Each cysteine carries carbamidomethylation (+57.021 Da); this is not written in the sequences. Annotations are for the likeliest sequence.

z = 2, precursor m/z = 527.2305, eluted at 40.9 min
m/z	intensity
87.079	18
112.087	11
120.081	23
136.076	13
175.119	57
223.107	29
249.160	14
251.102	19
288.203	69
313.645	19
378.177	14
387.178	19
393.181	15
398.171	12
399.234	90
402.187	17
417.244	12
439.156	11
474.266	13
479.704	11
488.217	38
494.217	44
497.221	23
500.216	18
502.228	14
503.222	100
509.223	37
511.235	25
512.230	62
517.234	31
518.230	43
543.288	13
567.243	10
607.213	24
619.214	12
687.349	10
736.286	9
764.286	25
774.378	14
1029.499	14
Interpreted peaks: no ion series assigned
Call: no reliable match
Precursor neutral mass: 1052.446 Da

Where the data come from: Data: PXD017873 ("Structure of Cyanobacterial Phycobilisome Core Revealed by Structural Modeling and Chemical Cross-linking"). In terms of species, the sample is from Synechocystis sp. PCC 6803 substr. GT-S. Experimental condition: treatment: BS3 chemical cross-linking. The digest was prepared with trypsin. Measurements were performed with Q Exactive HF as the instrument.